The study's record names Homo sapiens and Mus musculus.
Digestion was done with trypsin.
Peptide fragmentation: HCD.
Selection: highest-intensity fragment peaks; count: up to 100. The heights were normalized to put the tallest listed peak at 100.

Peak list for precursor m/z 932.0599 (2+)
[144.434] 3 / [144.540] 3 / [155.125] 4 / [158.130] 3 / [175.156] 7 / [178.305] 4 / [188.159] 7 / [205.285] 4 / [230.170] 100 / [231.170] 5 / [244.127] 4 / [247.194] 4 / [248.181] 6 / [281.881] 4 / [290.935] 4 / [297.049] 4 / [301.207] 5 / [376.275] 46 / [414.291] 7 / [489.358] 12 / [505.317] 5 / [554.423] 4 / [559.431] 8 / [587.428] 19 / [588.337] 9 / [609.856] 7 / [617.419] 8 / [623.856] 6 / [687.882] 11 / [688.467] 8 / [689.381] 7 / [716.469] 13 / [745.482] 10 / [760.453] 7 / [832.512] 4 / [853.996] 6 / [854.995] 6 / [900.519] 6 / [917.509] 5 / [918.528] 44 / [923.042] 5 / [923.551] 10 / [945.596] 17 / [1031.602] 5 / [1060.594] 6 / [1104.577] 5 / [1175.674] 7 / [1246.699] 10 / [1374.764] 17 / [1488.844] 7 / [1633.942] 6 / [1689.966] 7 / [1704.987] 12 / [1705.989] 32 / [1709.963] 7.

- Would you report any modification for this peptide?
  Yes, report a TMT 6/10/11-plex tag on the N-terminus, a TMT 6/10/11-plex tag on K1 and a TMT 6/10/11-plex tag on K11.

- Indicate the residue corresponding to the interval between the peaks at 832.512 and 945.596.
  gap=113.084; residue=leucine or isoleucine (L/I); residue mass=113.084

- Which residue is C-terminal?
  Lysine (K).

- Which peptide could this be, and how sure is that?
    [TMT6plex]-K[TMT6plex]ESDLSGAQIK[TMT6plex] (high, 99%)

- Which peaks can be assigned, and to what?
  230.170 is whole tag; 376.275 is y1; 489.358 is y2; 559.431 is a1; 587.428 is b1; 588.337 is b7++; 617.419 is y3; 623.856 is b8++; 687.882 is b9++; 688.467 is y4; 716.469 is b2; 745.482 is y5; 832.512 is y6; 900.519 is b4-H2O; 918.528 is b4; 923.042 is precursor-H2O++; 923.551 is precursor-NH3++; 945.596 is y7; 1031.602 is b5; 1175.674 is b7; 1246.699 is b8; 1374.764 is b9